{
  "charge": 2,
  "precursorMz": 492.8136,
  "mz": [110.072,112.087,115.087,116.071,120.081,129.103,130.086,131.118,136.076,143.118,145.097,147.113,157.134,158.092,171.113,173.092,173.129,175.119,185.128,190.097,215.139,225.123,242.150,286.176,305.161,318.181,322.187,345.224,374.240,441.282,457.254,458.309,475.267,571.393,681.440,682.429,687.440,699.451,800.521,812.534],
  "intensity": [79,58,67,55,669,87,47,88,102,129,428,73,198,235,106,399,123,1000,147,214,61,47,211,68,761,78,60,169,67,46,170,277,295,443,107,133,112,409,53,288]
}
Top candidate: TALQILGIR 99%
Formula: C44H81N13O12 | Calculated mass: 983.6128 Da | Mass error: -0.1 ppm | Intensity explained: 58% | Bond coverage: 6 of 8 | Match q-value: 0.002 | Observed mass: 983.613 Da | Residues the ladder does not order: T1-A2, G7-I8
Annotation:
112.087  immonium R-NH3
143.118  int LG-CO
145.097  a2
157.134  int AL-CO
158.092  y1-NH3
171.113  int LG
173.092  b2
175.119  y1
185.128  int AL
242.150  int LQ
286.176  b3
345.224  y3
441.282  y4-NH3
458.309  y4
571.393  y5
682.429  y6-NH3
699.451  y6
812.534  y7

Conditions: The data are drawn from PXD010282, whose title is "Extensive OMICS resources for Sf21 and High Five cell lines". The study's record names Spodoptera frugiperda and Trichoplusia ni. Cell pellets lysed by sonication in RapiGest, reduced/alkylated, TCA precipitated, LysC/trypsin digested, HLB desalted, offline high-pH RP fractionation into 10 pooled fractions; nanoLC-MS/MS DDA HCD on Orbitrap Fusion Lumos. Experimental condition: strain: Sf21; material: cells; extract: tryptic peptides, high pH reversed-phase prefractionated; method: MaxQuant Andromeda peak list, HCD FTMS. Cleaved with trypsin. Fragment peaks have been charge-reduced to 1+ wherever their charge could be determined.